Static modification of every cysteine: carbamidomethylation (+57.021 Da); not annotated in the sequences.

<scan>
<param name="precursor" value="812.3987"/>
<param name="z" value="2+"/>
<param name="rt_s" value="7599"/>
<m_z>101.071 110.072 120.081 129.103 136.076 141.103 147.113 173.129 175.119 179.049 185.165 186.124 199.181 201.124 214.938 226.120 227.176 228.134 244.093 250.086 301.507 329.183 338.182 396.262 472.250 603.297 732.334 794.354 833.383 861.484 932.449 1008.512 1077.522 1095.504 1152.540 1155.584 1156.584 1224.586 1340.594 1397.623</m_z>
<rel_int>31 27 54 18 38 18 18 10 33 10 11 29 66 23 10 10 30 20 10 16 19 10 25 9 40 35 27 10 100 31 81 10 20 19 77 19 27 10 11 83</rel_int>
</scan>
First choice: ILGGMGYVTEMPAER (99%)
Mods: none
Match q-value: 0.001
Precursor neutral mass: 1622.783 Da
Order not fixed by the main ion series: G4-M5, P12-E14
Marked peaks: 136.076 is imm Y | 173.129 is internal VT-CO | 175.119 is y1 | 199.181 is a2 | 201.124 is internal VT | 227.176 is b2 | 228.134 is internal LGG | 472.250 is b5 | 603.297 is y5 | 732.334 is y6 | 833.383 is y7 | 932.449 is y8 | 1077.522 is y9-H2O | 1095.504 is y9 | 1152.540 is b11 | 1340.594 is y12 | 1397.623 is y13

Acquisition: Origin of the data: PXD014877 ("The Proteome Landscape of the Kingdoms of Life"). Sample conditions: organism: Gallus gallus; fraction: high-pH fraction 7. Proteins were proteolysed with trypsin. Fragmentation was carried out by HCD, with Q Exactive as the instrument.